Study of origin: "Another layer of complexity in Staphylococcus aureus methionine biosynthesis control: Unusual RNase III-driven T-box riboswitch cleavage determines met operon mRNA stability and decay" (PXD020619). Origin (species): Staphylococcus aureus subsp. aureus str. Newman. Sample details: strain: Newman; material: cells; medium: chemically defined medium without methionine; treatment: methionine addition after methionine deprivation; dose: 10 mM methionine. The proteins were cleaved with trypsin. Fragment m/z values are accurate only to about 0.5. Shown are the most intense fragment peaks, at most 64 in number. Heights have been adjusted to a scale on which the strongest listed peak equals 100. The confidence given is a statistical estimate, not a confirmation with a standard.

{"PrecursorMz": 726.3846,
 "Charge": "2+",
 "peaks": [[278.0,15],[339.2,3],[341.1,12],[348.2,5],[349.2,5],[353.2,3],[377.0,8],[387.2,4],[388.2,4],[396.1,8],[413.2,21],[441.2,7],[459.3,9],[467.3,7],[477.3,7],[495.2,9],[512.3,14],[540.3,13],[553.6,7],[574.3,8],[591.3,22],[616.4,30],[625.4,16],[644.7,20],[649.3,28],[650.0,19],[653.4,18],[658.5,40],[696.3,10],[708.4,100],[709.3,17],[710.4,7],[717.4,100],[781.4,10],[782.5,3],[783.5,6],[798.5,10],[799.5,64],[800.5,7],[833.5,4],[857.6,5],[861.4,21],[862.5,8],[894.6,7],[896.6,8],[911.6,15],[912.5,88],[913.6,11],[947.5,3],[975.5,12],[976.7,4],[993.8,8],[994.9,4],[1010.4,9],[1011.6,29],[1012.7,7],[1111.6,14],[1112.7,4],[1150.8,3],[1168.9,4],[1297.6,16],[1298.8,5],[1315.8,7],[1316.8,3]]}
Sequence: YGGYVLAHNK(+8)GEK(+8)
Match confidence: near certain
Modified residues: a heavy SILAC label on K10 and a heavy SILAC label on K13; Theoretical neutral mass: 1450.7540 Da; Precursor error: +0.5 ppm; Matched intensity: 61%; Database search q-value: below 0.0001; Protein match: Phosphoglucosamine mutase (glmM, A6QJ02); Residues whose order the peaks leave open: Y1-G2, A7-H8, G11-E12
What each peak is:
prec-18^2: 717.4
y8: 912.5
y7: 799.5
y11^2: 616.4
y9: 1011.6
y5: 591.3
b8: 861.4
a4: 413.2
b6: 653.4
b12: 1297.6
a6: 625.4
b3: 278.0
a5: 512.3
b10: 1111.6
b5: 540.3
y3: 341.1
b9: 975.5
y8 13C: 913.6
y7-18: 781.4
y4-18: 459.3
b8 13C: 862.5
y5-17: 574.3
y7 13C: 800.5
b4: 441.2
y4: 477.3
y8-18: 894.6
y9 13C: 1012.7
b12 13C: 1298.8
b10 13C: 1112.7
a8: 833.5
y7-18 13C: 782.5
a9: 947.5